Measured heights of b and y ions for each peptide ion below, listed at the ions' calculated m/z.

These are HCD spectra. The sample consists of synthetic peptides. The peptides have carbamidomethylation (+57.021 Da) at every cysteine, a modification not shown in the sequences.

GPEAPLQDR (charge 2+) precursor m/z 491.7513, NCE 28
155.081 25 b2
175.119 4 y1
284.124 33 b3
290.146 2 y2
314.674 9 y5++
350.193 2 y6++
355.161 24 b4
418.204 3 y3
452.214 1 b5
463.241 10 y8++
531.289 4 y4
565.298 1 b6
628.341 100 y5
699.378 28 y6
828.421 16 y7

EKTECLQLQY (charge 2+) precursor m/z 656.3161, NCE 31
182.081 88 y1
258.145 13 b2
310.140 62 y2
359.193 10 b3
381.179 3 b6++
423.224 22 y3
445.208 29 b7++
488.235 17 b4
501.750 17 b8++
551.282 7 y4
648.266 16 b5
761.350 33 b6
889.408 100 b7
1002.492 54 b8
1130.551 15 b9

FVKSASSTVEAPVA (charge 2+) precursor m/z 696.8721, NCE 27
189.123 4 y2
247.144 3 b2
286.176 100 y3
357.213 17 y4
454.248 4 b9++
486.256 2 y5
518.769 20 b10++
533.308 3 b5
554.288 10 b11++
602.814 12 b12++
620.340 2 b6
707.372 2 b7
808.420 5 b8
907.488 8 b9
1018.505 5 y11
1036.531 15 b10
1107.568 53 b11

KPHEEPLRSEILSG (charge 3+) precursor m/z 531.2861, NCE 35
163.071 100 y2
226.155 27 b2
276.155 3 y3
311.153 1 b5++
359.680 1 b6++
363.214 3 b3
492.257 2 b4
494.272 4 b8++
537.788 2 b9++
602.309 84 b10++
621.299 3 b5
658.852 80 b11++
715.394 36 b12++
758.910 2 b13++
1203.612 3 b10
1316.696 2 b11

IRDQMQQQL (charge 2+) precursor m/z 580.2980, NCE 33
132.102 12 y1
270.192 9 b2
385.219 12 b3
386.692 25 b6++
450.721 10 b7++
513.278 38 b4
644.318 67 b5
772.377 100 b6
900.436 56 b7
1028.494 13 b8

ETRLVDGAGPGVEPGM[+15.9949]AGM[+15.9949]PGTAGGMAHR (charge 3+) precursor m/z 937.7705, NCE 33
175.119 13 y1
286.142 2 y5++
312.178 6 y2
387.199 3 b3
477.732 18 y10++
500.283 3 b4
527.270 4 b11++
551.250 2 y11++
571.277 5 y5
576.804 3 b12++
599.351 5 b5
628.298 20 y6
699.336 16 y7
714.378 36 b6
765.834 21 y16++
771.400 5 b7
800.383 11 y8
842.437 15 b8
857.405 13 y9
899.458 24 b9
929.427 3 b19++
954.457 100 y10
1053.532 14 b11
1101.493 3 y11
1152.601 15 b12
1158.514 10 y12
1229.551 5 y13
1281.643 54 b13
1435.718 4 b15
1530.661 5 y16

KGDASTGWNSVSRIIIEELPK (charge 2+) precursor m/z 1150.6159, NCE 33
147.113 12 y1
244.166 100 y2
301.151 10 b3
357.250 21 y3
486.292 12 y4
730.368 12 b14++
786.910 32 b15++
843.452 17 b16++
907.973 23 b17++
972.495 91 b18++
1000.544 17 y18++
1029.037 78 b19++
1086.568 10 y20++

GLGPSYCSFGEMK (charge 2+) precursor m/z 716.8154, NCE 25
147.113 3 y1
171.113 6 b2
228.134 4 b3
278.153 9 y2
325.187 1 b4
407.196 1 y3
412.219 2 b5
429.678 1 y7++
464.217 6 y4
511.210 1 y8++
554.726 1 y9++
575.282 3 b6
603.252 58 y10++
611.286 4 y5
631.763 100 y11++
688.305 4 y12++
698.318 9 y6
735.313 1 b7
822.345 1 b8
858.348 20 y7
969.413 1 b9
1021.412 12 y8
1026.435 1 b10
1108.444 10 y9
1155.478 2 b11
1205.497 8 y10
1262.518 13 y11
1286.518 1 b12

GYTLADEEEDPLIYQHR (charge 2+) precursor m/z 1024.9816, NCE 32
175.119 14 y1
221.092 14 b2
312.178 13 y2
322.140 35 b3
435.224 4 b4
440.236 16 y3
506.261 3 b5
521.277 1 y8++
603.300 46 y4
621.288 2 b6
716.384 12 y5
750.330 2 b7
772.355 2 y12++
807.873 2 y13++
829.468 3 y6
864.415 2 y14++
879.373 1 b8
914.939 1 y15++
926.521 100 y7
1008.416 1 b9
1041.548 15 y8
1123.443 2 b10
1170.590 13 y9
1299.633 12 y10
1333.579 1 b12
1428.675 10 y11
1446.663 1 b13
1543.702 15 y12
1614.740 13 y13
1727.823 2 y14

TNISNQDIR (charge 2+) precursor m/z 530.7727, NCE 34
175.119 17 y1
216.098 97 b2
266.148 1 y4++
288.203 47 y2
323.169 1 y5++
329.182 7 b3
403.230 7 y3
416.214 2 b4
423.227 1 y7++
531.289 22 y4
645.331 29 y5
658.315 2 b6
732.363 100 y6
845.448 45 y7
886.427 1 b8
959.490 3 y8

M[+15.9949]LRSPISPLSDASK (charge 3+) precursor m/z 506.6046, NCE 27
147.113 2 y1
234.145 2 y2
252.634 1 b4++
254.124 1 y5++
261.127 1 b2
301.160 22 b5++
305.182 6 y3
310.666 1 y6++
357.702 12 b6++
359.193 100 y7++
401.218 29 b7++
402.709 33 y8++
417.228 1 b3
420.209 3 y4
449.744 5 b8++
504.260 7 b4
506.286 4 b9++
507.241 29 y5
507.777 1 y10++
549.802 1 b10++
601.313 1 b5
607.316 1 b11++
620.325 18 y6
629.344 2 y12++
685.886 1 y13++
714.397 33 b6
717.378 59 y7
801.429 28 b7
804.410 34 y8
917.494 1 y9

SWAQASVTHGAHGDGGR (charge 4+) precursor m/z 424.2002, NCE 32
175.119 15 y1
232.140 3 y2
274.119 65 b2
288.467 8 y9+++
289.162 78 y3
299.638 22 y6++
322.150 9 y10+++
335.157 3 y7++
345.156 5 b3
355.172 4 y11+++
363.668 30 y8++
384.183 8 y12+++
404.189 11 y4
407.862 5 y13+++
432.197 100 y9++
461.210 56 y5
482.721 85 y10++
488.220 1 b15+++
532.255 23 y11++
544.251 1 b5
575.771 50 y12++
598.269 37 y6
611.290 89 y13++
669.306 20 y7
726.328 87 y8
863.387 25 y9
964.434 14 y10